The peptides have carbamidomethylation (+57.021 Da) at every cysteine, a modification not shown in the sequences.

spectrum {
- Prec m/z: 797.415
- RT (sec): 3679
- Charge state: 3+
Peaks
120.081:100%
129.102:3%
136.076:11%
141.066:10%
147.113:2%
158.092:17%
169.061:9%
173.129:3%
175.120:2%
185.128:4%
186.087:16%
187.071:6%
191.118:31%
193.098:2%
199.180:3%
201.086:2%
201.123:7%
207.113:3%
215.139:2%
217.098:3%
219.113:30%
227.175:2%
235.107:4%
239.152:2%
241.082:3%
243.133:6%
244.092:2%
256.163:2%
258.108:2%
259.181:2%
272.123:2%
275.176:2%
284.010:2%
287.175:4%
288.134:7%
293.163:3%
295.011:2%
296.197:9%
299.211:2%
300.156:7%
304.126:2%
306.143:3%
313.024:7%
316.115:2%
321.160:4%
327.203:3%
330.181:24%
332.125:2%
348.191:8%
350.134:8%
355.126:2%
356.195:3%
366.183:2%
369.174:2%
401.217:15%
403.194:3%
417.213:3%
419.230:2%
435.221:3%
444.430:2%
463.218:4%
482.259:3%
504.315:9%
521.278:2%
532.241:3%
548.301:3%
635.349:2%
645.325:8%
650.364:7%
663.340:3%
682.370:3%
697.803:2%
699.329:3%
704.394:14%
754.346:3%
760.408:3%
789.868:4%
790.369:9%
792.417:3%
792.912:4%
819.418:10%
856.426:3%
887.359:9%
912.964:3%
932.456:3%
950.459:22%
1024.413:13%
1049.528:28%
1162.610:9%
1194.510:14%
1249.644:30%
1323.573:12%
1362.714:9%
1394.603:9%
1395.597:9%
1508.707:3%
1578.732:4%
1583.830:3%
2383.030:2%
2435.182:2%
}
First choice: FAFSLIEGYISIVMDAETQKK
How sure: 0.99
Close rivals: n/a
Mods: none
Chemical formula: C110H172N24O33S
Theoretical neutral mass: 2389.2239 Da
Intensity explained: 61%
Bonds covered: 13 of 20
Measured neutral mass: 2389.223 Da
Order not shown by the fragments: F1-A2, S4-L5, E7-Y9, A16-E17, T18-K20
Peak labels:
120.081	imm. F
129.102	y1-H2O
136.076	imm. Y
147.113	y1
169.061	internal EG-H2O
173.129	internal SL-CO
187.071	internal EG
191.118	a2
199.180	internal LI-CO
201.086	internal AE
201.123	internal SL
207.113	internal FS-CO
215.139	internal IE-CO
217.098	internal FS-H2O
219.113	b2
227.175	internal LI
235.107	internal FS
243.133	internal IE
288.134	internal AFS-H2O
300.156	internal IEG
306.143	internal AFS
316.115	internal DAE
330.181	internal FSL-H2O
332.125	internal EGY-H2O
348.191	internal FSL
350.134	internal EGY
366.183	b3
419.230	internal AFSL
463.218	internal IEGY
504.315	y4
704.394	y6
819.418	y7
856.426	y15++
912.964	y16++
932.456	y8-H2O
950.459	y8
1049.528	y9
1162.610	y10
1249.644	y11
1362.714	y12

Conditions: The analysed material came from Homo sapiens. Frag. method: HCD.